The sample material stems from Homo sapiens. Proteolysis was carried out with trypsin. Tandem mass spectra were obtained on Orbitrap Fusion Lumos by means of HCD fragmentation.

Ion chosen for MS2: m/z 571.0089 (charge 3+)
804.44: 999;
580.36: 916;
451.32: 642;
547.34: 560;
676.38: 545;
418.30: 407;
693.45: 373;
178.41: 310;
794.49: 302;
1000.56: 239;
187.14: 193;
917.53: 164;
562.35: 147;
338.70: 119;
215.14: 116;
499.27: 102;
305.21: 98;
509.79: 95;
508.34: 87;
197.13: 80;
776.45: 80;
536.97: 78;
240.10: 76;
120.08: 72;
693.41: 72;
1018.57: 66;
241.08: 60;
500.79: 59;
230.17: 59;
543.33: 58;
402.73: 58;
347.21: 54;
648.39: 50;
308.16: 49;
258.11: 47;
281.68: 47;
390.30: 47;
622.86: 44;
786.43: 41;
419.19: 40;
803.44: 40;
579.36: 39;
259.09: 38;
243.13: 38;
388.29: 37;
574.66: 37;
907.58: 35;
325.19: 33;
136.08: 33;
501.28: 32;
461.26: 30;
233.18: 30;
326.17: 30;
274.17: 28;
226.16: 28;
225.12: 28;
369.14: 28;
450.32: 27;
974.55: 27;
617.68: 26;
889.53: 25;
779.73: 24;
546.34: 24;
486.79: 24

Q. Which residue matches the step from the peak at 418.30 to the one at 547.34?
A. The spacing of 129.04 matches glutamate (E), whose residue mass is 129.04.

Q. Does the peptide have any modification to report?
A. Yes, modified as follows: a TMTpro tag on the N-terminus and a TMTpro tag on K9.

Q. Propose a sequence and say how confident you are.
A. [+304.2071]-IEEQLTLEK[+304.2071], probability 99%

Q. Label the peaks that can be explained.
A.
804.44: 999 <b4>;
580.36: 916 <y2>;
451.32: 642 <y1>;
547.34: 560 <b2>;
676.38: 545 <b3>;
418.30: 407 <b1>;
693.45: 373 <y3>;
178.41: 310 <unknown>;
794.49: 302 <y4>;
1000.56: 239 <b6-H2O>;
187.14: 193 <int LT-CO>;
917.53: 164 <b5>;
562.35: 147 <y2-H2O>;
338.70: 119 <unknown>;
215.14: 116 <int LT>;
499.27: 102 <unknown>;
305.21: 98 <tag ion>;
509.79: 95 <unknown>;
508.34: 87 <unknown>;
197.13: 80 <int LT-H2O>;
776.45: 80 <a4>;
536.97: 78 <unknown>;
240.10: 76 <int EQ-H2O>;
120.08: 72 <unknown>;
693.41: 72 <unknown>;
1018.57: 66 <b6>;
241.08: 60 <int EE-H2O>;
500.79: 59 <unknown>;
230.17: 59 <unknown>;
543.33: 58 <unknown>;
402.73: 58 <unknown>;
347.21: 54 <unknown>;
648.39: 50 <a3>;
308.16: 49 <unknown>;
258.11: 47 <int EQ>;
281.68: 47 <y2-H2O²⁺>;
390.30: 47 <a1>;
622.86: 44 <unknown>;
786.43: 41 <b4-H2O>;
419.19: 40 <unknown>;
803.44: 40 <unknown>;
579.36: 39 <unknown>;
259.09: 38 <int EE>;
243.13: 38 <int LE>;
388.29: 37 <unknown>;
574.66: 37 <unknown>;
907.58: 35 <y5>;
325.19: 33 <unknown>;
136.08: 33 <unknown>;
501.28: 32 <unknown>;
461.26: 30 <unknown>;
233.18: 30 <unknown>;
326.17: 30 <unknown>;
274.17: 28 <unknown>;
226.16: 28 <y1²⁺>;
225.12: 28 <int LE-H2O>;
369.14: 28 <unknown>;
450.32: 27 <unknown>;
974.55: 27 <unknown>;
617.68: 26 <unknown>;
889.53: 25 <a5>;
779.73: 24 <unknown>;
546.34: 24 <unknown>;
486.79: 24 <unknown>